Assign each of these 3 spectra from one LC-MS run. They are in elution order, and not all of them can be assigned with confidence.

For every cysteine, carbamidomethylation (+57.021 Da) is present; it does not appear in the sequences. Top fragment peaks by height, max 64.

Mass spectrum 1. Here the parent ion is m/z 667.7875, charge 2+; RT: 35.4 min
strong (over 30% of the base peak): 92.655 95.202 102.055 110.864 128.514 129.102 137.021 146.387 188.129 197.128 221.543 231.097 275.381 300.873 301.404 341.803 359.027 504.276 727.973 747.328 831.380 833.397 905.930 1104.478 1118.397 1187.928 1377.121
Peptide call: TEDSAVYYCAR
Certainty: 0.60
Runners-up: n/a
What each peak is: 102.055 = imm. E, 231.097 = b2, 831.380 = y6, 1104.478 = y9

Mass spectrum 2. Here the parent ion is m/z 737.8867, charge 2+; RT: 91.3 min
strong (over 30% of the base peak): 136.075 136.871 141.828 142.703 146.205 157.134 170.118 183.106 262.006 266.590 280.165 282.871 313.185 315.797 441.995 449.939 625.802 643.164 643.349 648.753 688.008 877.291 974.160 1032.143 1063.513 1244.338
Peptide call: ALQVADFSGNPLSR
Certainty: 0.60
Runners-up: n/a
What each peak is: 157.134 = a2, 313.185 = b3, 643.349 = y6, 1063.513 = y10

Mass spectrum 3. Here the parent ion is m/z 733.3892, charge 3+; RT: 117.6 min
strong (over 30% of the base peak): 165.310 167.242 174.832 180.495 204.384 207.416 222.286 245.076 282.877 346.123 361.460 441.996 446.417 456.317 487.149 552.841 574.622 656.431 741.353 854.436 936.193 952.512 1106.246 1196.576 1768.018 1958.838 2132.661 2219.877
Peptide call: SRDDGPIITEDELTSLPLVK
Certainty: 0.60
Runners-up: n/a
What each peak is: 456.317 = y4, 656.431 = y6, 741.353 = b7, 854.436 = b8

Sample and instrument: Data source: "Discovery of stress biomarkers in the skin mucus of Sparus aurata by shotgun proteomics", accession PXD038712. Organism of origin: Sparus aurata. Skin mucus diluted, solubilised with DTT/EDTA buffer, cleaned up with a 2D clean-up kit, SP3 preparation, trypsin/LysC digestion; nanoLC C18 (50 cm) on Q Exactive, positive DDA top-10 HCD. The sample: material: skin mucus; treatment: hypoxia. The proteins had been digested by trypsin. The mass spectrometer was Q Exactive.